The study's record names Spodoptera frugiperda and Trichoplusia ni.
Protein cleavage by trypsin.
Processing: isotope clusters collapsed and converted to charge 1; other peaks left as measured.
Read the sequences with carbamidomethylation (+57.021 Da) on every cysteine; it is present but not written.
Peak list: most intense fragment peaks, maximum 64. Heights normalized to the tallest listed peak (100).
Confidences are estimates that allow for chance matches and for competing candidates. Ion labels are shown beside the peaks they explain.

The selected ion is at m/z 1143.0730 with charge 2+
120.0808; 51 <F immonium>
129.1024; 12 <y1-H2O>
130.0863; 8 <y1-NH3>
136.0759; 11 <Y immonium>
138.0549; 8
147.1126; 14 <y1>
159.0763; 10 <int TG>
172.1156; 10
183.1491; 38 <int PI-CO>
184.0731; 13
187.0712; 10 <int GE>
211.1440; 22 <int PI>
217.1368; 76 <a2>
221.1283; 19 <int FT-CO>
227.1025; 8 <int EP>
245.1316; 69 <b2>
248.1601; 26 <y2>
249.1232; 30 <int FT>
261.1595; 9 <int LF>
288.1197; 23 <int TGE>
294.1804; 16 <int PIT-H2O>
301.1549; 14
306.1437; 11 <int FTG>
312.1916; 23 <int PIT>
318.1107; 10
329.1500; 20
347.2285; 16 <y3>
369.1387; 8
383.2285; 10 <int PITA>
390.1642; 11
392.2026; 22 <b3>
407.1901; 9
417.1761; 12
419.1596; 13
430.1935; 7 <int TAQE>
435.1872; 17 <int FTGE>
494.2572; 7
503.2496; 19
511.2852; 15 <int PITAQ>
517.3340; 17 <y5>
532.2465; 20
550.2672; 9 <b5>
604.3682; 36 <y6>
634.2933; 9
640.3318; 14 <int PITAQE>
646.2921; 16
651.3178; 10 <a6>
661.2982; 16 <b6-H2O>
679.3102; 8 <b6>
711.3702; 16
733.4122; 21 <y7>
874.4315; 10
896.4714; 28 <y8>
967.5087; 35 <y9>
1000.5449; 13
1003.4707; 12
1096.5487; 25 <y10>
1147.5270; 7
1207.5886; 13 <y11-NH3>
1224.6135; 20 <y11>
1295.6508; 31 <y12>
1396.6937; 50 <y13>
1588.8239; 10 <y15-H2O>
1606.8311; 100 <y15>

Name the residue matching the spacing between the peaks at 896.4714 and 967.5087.
Delta = 71.0373; match: alanine (A) (residue mass 71.0371).

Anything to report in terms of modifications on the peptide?
Modifications to report: none.

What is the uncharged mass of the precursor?
M = (m/z − 1.00728) × 2 = 2284.131 Da.

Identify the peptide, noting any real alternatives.
MLFTGEPITAQEAYESGLVTK (0.99)

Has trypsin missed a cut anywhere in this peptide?
There are none.

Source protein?
Enoyl-CoA hydratase domain-containing protein 3, mitochondrial (SFRICE_003941, A0A2H1VE24, Spodoptera frugiperda), residues 192 to 212 (not unique: other genes encoding it, 1).

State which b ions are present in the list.
b2, b3, b5 and b6.